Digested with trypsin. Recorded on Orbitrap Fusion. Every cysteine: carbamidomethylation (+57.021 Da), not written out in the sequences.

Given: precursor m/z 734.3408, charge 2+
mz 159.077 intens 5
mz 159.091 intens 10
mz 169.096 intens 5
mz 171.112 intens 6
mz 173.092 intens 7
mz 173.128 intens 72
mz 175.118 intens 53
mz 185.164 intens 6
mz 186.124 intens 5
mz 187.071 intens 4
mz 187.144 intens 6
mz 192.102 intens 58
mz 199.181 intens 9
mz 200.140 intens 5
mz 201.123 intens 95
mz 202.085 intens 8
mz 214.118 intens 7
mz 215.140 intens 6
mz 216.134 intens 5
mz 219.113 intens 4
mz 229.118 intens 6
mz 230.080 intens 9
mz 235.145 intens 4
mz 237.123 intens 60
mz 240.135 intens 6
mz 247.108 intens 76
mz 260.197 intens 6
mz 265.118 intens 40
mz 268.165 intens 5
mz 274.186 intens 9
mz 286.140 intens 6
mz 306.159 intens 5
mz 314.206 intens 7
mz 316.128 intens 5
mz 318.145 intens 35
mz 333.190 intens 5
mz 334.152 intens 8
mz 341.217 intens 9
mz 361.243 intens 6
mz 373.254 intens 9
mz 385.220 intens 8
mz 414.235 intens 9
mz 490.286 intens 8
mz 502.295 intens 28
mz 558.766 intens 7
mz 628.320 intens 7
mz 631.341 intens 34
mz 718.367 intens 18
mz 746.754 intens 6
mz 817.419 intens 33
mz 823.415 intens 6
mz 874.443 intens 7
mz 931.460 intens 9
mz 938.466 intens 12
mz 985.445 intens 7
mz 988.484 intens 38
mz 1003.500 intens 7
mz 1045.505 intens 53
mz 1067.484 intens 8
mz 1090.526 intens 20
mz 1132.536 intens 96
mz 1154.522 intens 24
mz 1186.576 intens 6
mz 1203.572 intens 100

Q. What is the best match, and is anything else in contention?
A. YTASGGNWEEVVR
Assignment confidence: highly likely

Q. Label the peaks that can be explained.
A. internal AS = 159.08, immonium W = 159.09, internal TA = 173.09, y1 = 175.12, internal EV-CO = 201.12, internal EV = 229.12, a2 = 237.12, b2-H2O = 247.11, b2 = 265.12, y2 = 274.19, internal WE = 316.13, b3-H2O = 318.15, y3 = 373.25, y4 = 502.30, y5 = 631.34, y6 = 817.42, y7 = 931.46, y8 = 988.48, y9 = 1045.51, y10 = 1132.54, y11 = 1203.57

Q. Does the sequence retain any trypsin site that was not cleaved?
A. No missed sites.

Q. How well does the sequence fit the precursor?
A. Theoretical m/z 734.3468; mass error -8.1 ppm.

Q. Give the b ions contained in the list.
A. b2.

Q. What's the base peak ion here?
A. The ion y11 accounts for m/z 1203.572: the last 11 residues (ASGGNWEEVVR), charge 1+.